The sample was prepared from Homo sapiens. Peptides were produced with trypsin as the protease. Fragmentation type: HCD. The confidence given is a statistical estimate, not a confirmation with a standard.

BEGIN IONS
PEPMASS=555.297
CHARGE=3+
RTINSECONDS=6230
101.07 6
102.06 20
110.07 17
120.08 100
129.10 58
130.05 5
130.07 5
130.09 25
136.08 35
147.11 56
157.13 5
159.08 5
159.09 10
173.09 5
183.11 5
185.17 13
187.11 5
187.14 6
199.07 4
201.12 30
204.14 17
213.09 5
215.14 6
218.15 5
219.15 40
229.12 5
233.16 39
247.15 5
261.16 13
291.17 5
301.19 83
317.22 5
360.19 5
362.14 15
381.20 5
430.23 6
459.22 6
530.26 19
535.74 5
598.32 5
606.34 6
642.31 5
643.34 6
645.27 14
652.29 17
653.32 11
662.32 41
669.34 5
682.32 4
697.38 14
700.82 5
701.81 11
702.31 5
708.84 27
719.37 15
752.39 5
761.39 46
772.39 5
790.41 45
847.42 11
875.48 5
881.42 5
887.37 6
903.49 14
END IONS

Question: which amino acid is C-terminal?
Lysine (K).

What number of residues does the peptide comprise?
16 residues in total.

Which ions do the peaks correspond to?
147.11 (y1 +K), 204.14 (y2 +G), 301.19 (y3 +P), 662.32 (y6 +DM(ox)V), 761.39 (y7 +V), 381.20 (y7^2), 261.16 (b2 +FL), 719.37 (b7), 360.19 (b7^2), 790.41 (b8 +A), 903.49 (b9 +I), 129.10 (y1-18), 130.09 (y1-17), 187.11 (y2-17), 598.32 (y6-64), 697.38 (y7-64), 233.16 (a2), 362.14 (int(VDM(ox))), 120.08 (imm F)

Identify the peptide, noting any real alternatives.
FLKSGDAAIVDM(ox)VPGK
Conf.: confident

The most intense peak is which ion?
m/z 120.08 is imm F: the immonium ion of phenylalanine.

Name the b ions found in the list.
b2, b7, b8 and b9.

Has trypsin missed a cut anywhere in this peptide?
Missed cleavages: 1; C-terminal to K3.